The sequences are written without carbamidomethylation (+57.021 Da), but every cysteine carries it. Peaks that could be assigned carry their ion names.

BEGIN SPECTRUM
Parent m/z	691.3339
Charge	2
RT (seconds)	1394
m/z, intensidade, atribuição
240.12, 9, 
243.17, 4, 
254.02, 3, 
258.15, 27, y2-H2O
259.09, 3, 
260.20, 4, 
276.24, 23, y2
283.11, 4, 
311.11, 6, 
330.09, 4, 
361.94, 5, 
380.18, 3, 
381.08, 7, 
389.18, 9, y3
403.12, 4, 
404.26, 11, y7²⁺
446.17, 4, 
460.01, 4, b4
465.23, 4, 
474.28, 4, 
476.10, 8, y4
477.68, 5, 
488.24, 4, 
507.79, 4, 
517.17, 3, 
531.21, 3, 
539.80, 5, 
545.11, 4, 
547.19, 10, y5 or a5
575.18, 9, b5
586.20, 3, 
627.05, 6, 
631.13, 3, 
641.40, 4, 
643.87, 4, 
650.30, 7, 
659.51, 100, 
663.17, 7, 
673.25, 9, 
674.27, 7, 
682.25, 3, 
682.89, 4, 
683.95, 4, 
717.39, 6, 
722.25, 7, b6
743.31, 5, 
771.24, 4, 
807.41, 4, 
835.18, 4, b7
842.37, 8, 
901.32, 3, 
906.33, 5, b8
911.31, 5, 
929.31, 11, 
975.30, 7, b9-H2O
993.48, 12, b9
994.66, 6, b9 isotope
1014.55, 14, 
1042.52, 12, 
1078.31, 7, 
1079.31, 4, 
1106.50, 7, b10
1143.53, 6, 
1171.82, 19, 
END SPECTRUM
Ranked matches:
* STDRDM(ox)IASLEK | firm, 99%
Monoisotopic mass: 1380.6555 Da; Bond coverage: 7 of 11; Protein: Pyruvate kinase (pyk, P80885); Observed mass: 1380.653 Da; Order not shown by the fragments: S1-R4, E11-K12

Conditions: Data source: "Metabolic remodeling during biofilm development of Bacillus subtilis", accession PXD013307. The sample was obtained from Bacillus subtilis subsp. subtilis NCIB 3610 = ATCC 6051 = DSM 10. Conditions of this sample: strain: NCIB 3610; material: pellicle biofilm cells; time: 32 h. Proteins were cut into peptides with trypsin. Peptide fragmentation: HCD. Fragment m/z values are accurate only to about 0.5.